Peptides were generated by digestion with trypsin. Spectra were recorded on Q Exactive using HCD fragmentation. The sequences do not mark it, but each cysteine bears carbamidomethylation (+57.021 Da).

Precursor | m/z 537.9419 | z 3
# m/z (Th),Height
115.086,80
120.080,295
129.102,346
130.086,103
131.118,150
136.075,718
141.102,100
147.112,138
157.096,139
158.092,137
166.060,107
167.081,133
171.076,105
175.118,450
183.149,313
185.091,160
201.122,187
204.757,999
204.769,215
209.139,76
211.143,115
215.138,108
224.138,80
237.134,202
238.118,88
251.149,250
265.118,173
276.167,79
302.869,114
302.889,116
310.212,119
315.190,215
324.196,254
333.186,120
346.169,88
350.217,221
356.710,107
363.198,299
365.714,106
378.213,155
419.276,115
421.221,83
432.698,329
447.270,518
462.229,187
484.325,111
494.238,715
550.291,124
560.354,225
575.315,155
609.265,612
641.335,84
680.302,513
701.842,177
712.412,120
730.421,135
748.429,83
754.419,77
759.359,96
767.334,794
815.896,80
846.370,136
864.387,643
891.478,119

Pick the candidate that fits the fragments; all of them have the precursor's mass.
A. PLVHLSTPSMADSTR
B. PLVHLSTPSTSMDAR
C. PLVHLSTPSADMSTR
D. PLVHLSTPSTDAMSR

Answer: C (PLVHLSTPSADMSTR). Totals of matched b and y ions: 14 for A, 12 for B, 16 for C and 12 for D.

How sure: almost certain, 99%
Fragment ions: PS-CO internal (157.096); y(1)-NH3 (158.092); PS-H2O internal (167.081); y(1) (175.118); a(2) (183.149); PS internal (185.091); LS internal (201.122); VH-CO internal (209.139); b(2) (211.143); b(4)^2 (224.138); VH internal (237.134); HL internal (251.149); y(2) (276.167); b(3) (310.212); b(6)-H2O^2 (315.190); b(6)^2 (324.196); y(3)-NH3 (346.169); LVH internal (350.217); y(3) (363.198); b(7)-H2O^2 (365.714); a(4) (419.276); y(8)^2 (432.698); b(4) (447.270); y(4) (494.238); b(5) (560.354); y(5) (609.265); y(6) (680.302); b(7)-H2O (730.421); b(7) (748.429); y(7) (767.334); y(8)-H2O (846.370); y(8) (864.387)